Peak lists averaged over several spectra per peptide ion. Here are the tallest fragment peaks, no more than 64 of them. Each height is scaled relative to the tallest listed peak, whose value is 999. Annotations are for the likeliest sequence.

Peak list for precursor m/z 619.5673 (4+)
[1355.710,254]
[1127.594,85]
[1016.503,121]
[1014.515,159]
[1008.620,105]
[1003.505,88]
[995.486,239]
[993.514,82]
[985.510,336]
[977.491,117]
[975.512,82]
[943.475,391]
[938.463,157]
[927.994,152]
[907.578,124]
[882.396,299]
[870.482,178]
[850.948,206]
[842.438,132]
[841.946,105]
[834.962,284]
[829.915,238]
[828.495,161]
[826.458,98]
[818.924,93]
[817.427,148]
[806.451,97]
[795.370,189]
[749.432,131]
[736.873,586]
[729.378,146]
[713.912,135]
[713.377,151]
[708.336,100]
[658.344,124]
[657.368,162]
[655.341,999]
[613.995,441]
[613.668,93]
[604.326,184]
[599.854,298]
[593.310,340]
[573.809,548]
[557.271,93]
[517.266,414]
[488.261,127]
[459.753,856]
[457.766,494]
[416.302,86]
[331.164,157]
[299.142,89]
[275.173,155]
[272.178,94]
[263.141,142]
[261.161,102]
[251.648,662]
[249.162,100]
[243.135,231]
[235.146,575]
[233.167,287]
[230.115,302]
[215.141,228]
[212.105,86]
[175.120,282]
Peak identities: y1 = 175.120; y3 = 416.302; y7 = 828.495; y10++ = 599.854; y11++ = 657.368; y12++ = 713.912; y13++ = 749.432; y14++ = 806.451; y15++ = 834.962; y16++ = 870.482; y17++ = 927.994; y18++ = 985.510; b2 = 263.141; a2 = 235.146; int. SDK = 331.164
Proposed sequence: YVSGVDDAGNAIDVRDPLSDKIR - 0.99
Chemical formula: C105H171N31O38; Bond coverage: 13 of 22; Protein: Uncharacterized oxidoreductase YeiQ (yeiQ, P33029); Species: Escherichia coli

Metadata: In terms of species, the sample is from Escherichia coli. These are HCD spectra.